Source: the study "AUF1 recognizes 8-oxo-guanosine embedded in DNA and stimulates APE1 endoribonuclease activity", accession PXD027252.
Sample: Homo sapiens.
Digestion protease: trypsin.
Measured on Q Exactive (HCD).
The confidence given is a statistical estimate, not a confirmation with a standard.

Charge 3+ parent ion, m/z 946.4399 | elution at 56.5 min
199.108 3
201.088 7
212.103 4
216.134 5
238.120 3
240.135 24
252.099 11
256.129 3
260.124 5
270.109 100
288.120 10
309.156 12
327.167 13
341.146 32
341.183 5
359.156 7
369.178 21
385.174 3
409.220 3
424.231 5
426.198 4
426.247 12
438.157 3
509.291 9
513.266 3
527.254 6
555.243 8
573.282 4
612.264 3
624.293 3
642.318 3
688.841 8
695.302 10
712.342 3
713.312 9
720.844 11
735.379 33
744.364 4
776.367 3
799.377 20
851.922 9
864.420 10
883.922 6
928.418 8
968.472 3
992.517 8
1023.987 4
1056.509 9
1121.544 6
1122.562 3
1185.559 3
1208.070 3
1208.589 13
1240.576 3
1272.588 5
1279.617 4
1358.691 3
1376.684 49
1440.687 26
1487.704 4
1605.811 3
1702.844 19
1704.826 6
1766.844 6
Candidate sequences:
1. [Acetyl]-SASAPAAEGEGTPTQPASEKEPEM[Oxidation]PGPR 0.90
Modified residues: acetylation on the N-terminus and oxidation on M24
Calculated monoisotopic mass: 2836.2821 Da
Backbone bonds with an ion: 13 of 27
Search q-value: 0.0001
Neutral mass: 2836.298 Da
Residues whose order the peaks leave open: S1-A2, P5-A6, A7-T12, P13-Q15, P16-A17, P22-E23, P25-R28
Fragment matches: 270.11 (b3-18) | 1376.68 (y13-64) | 735.38 (y7-64) | 341.15 (b4-18) | 1440.69 (y13) | 240.14 (int APA) | 369.18 (int PAAE) | 799.38 (y7) | 1702.84 (y16-64) | 327.17 (int PTQ) | 1208.59 (y11-64) | 426.25 (y4) | 309.16 (int PTQ-18) | 720.84 (y13^2) | 288.12 (b3) | 864.42 (y8-64) | 1056.51 (y9) | 851.92 (y16-64^2) | 688.84 (y13-64^2) | 555.24 (int PAAEGE) | 992.52 (y9-64) | 928.42 (y8) | 359.16 (b4) | 201.09 (b2) | 883.92 (y16^2) | 1766.84 (y16) | 527.25 (b6) | 1272.59 (y11) | 260.12 (a3) | 573.28 (y5) | 426.20 (int PAAEG) | 513.27 (int PASEK) | 776.37 (y14-17^2) | 199.11 (int TP) | 1185.56 (y10) | 385.17 (int EGTP) | 238.12 (int SAP-18) | 256.13 (int SAP) | 409.22 (y4-17)